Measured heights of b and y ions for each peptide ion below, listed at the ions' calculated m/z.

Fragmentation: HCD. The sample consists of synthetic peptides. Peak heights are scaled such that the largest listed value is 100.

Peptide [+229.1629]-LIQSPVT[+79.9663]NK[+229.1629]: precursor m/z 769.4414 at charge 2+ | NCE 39
(343.254,100) <b1>
(376.276,33) <y1>
(456.338,58) <b2>
(490.319,31) <y2>
(584.397,55) <b3>
(671.429,72) <b4>
(768.482,4) <b5>
(867.550,6) <b6>

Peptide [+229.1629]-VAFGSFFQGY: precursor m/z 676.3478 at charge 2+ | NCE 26
(182.081,21) <y1>
(239.103,20) <y2>
(367.161,7) <y3>
(400.276,8) <b2>
(547.344,5) <b3>
(604.366,9) <b4>
(691.398,44) <b5>
(838.466,100) <b6>
(985.534,31) <b7>
(1113.593,7) <b8>

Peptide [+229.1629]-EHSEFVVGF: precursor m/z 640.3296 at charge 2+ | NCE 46
(166.086,27) <y1>
(223.108,15) <y2>
(356.677,54) <b4^2+>
(359.213,50) <b1>
(430.211,11) <b5^2+>
(496.272,76) <b2>
(583.304,41) <b3>
(712.346,100) <b4>
(859.415,24) <b5>
(958.483,1) <b6>

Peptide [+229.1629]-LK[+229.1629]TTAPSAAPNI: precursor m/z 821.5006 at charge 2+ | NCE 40
(132.102,4) <y1>
(246.145,53) <y2>
(343.198,88) <y3>
(343.254,14) <b1>
(414.235,7) <y4>
(535.852,11) <b6^2+>
(579.368,100) <b7^2+>
(614.887,59) <b8^2+>
(650.405,22) <b9^2+>
(700.512,24) <b2>
(801.560,14) <b3>
(902.608,25) <b4>
(973.645,36) <b5>
(1157.729,13) <b7>
(1228.767,16) <b8>
(1299.804,7) <b9>

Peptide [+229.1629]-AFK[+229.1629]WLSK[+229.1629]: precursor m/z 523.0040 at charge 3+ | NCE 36
(301.207,60) <b1>
(376.276,60) <y1>
(403.270,60) <b3^2+>
(448.276,20) <b2>
(463.308,100) <y2>
(496.310,60) <b4^2+>
(552.852,60) <b5^2+>
(560.368,40) <y5^2+>
(576.392,80) <y3>
(596.368,20) <b6^2+>
(633.902,80) <y6^2+>
(762.471,60) <y4>

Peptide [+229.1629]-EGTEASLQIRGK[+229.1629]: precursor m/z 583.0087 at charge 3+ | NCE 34
(295.203,4) <y3^2+>
(351.745,8) <y4^2+>
(359.213,32) <b1>
(376.276,24) <y1>
(415.774,7) <y5^2+>
(416.234,12) <b2>
(433.297,99) <y2>
(472.316,8) <y6^2+>
(515.832,7) <y7^2+>
(517.282,26) <b3>
(551.351,44) <y8^2+>
(589.398,6) <y3>
(615.872,13) <y9^2+>
(646.325,81) <b4>
(657.864,12) <b10^2+>
(666.396,12) <y10^2+>
(694.907,75) <y11^2+>
(702.482,7) <y4>
(717.362,61) <b5>
(804.394,100) <b6>
(830.541,8) <y5>
(917.478,32) <b7>
(1030.657,16) <y7>
(1045.536,30) <b8>
(1101.694,12) <y8>
(1158.620,5) <b9>
(1230.737,13) <y9>
(1388.806,10) <y11>

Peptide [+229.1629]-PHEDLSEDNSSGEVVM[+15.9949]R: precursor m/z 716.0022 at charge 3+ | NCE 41
(175.119,12) <y1>
(232.645,13) <b2^2+>
(297.166,14) <b3^2+>
(322.154,3) <y2>
(354.679,100) <b4^2+>
(411.221,12) <b5^2+>
(421.223,4) <y3>
(454.737,8) <b6^2+>
(464.282,22) <b2>
(519.259,2) <b7^2+>
(520.291,4) <y4>
(576.772,5) <b8^2+>
(593.324,10) <b3>
(649.334,2) <y5>
(706.355,6) <y6>
(708.351,44) <b4>
(821.435,8) <b5>
(908.468,4) <b6>
(1037.510,2) <b7>
(1152.537,3) <b8>

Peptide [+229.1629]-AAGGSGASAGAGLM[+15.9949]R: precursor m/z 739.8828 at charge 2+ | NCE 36
(175.119,3) <y1>
(301.207,100) <b1>
(372.244,48) <b2>
(429.266,21) <b3>
(486.287,18) <b4>
(573.319,20) <b5>
(630.341,18) <b6>
(701.378,38) <b7>
(788.410,30) <b8>
(859.447,18) <b9>
(916.469,16) <b10>
(987.506,8) <b11>
(1044.527,21) <b12>
(1107.521,7) <y13>
(1178.558,7) <y14>

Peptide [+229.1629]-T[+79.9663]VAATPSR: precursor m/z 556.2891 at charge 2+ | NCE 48
(175.119,100) <y1>
(262.151,5) <y2>
(359.204,41) <y3>
(411.184,12) <b1>
(460.251,14) <y4>
(531.289,20) <y5>
(581.290,7) <b3>
(602.326,40) <y6>
(701.394,21) <y7>

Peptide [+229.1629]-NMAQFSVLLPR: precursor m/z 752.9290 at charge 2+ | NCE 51
(175.119,47) <y1>
(272.172,36) <y2>
(344.213,100) <b1>
(385.256,6) <y3>
(475.254,76) <b2>
(498.340,4) <y4>
(546.291,84) <b3>
(597.408,3) <y5>
(674.349,89) <b4>
(684.440,3) <y6>
(821.418,24) <b5>
(831.509,2) <y7>
(908.450,18) <b6>

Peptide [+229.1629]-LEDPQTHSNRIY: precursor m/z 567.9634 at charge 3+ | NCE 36
(182.081,2) <y1>
(343.254,5) <b1>
(395.204,5) <y6^2+>
(445.728,2) <y7^2+>
(472.297,12) <b2>
(558.283,9) <y9^2+>
(565.309,5) <y4>
(587.324,100) <b3>
(652.341,29) <y5>
(684.377,5) <b4>
(704.363,1) <b10^2+>
(789.400,22) <y6>
(812.435,9) <b5>
(890.448,24) <y7>
(913.483,3) <b6>
(1018.506,4) <y8>
(1115.559,2) <y9>

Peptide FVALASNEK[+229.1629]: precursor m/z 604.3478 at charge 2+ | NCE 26
(247.144,44) <b2>
(318.181,64) <b3>
(376.276,53) <y1>
(389.219,11) <y5^2+>
(445.761,14) <y6^2+>
(481.279,12) <y7^2+>
(502.302,11) <b5>
(505.318,29) <y2>
(619.361,43) <y3>
(706.393,100) <y4>
(777.430,98) <y5>
(890.514,26) <y6>
(961.552,46) <y7>

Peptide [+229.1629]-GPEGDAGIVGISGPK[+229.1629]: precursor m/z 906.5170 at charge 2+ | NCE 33
(287.192,28) <b1>
(376.276,14) <y1>
(384.244,2) <b2>
(473.328,44) <y2>
(513.287,35) <b3>
(530.350,45) <y3>
(570.308,8) <b4>
(617.382,63) <y4>
(685.335,100) <b5>
(730.466,10) <y5>
(756.373,13) <b6>
(763.425,4) <y14^2+>
(787.488,42) <y6>
(813.394,18) <b7>
(886.556,29) <y7>
(926.478,32) <b8>
(999.640,4) <y8>
(1025.547,22) <b9>
(1056.661,11) <y9>
(1082.568,16) <b10>
(1127.699,37) <y10>
(1195.652,16) <b11>
(1242.725,2) <y11>
(1282.684,7) <b12>
(1299.747,7) <y12>
(1339.706,6) <b13>
(1525.842,4) <y14>